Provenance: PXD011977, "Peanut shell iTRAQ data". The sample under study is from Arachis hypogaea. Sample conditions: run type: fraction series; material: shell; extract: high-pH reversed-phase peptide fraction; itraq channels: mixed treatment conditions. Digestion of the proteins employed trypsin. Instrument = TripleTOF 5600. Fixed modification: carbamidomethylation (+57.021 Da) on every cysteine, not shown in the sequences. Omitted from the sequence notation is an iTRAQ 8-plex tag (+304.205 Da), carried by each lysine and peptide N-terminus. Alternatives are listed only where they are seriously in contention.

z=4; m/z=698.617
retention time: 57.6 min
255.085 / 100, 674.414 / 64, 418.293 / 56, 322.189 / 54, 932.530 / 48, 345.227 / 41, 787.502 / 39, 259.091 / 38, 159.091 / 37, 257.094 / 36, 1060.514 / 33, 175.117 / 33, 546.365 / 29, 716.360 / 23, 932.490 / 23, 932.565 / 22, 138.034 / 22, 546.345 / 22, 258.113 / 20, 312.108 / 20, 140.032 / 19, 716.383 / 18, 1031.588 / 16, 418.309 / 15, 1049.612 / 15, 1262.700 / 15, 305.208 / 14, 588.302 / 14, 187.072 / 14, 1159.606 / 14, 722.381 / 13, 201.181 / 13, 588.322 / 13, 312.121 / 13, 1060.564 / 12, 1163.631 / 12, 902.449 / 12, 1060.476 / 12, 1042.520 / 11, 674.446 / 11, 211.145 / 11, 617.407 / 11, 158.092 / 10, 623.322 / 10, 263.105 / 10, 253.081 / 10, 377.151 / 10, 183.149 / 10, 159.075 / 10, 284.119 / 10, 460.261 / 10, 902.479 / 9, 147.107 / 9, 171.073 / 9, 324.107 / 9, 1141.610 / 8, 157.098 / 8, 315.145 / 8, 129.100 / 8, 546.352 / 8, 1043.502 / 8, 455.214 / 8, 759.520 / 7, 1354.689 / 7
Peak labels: [(158.092, "y1-NH3+"), (159.091, "imm(W)"), (175.117, "y1+"), (345.227, "y3+"), (418.293, "b1+"), (546.352, "b2+"), (588.302, "y5+"), (674.414, "b4+"), (716.360, "y6+"), (787.502, "b5+"), (902.449, "y7+"), (1031.588, "b7-H2O+"), (1042.520, "y9-H2O+"), (1043.502, "y9-NH3+"), (1049.612, "b7+"), (1060.514, "y9+"), (1159.606, "y10+"), (1163.631, "b8+"), (1262.700, "b9+")]
Sequences that fit:
1. LQAGLFDNVGEALVGTWQQDGLR (confidence 99%)
Formula: C117[13C]7H195N34[15N]O38
Monoisotopic mass: 2790.4607 Da
Matched intensity: 37%
Bond coverage: 14 of 22
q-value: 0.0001
Neutral mass: 2790.439 Da
Stretches of unproven order: A3-G4, F6-D7, G10-L13, G15-T16, Q19-D20, G21-L22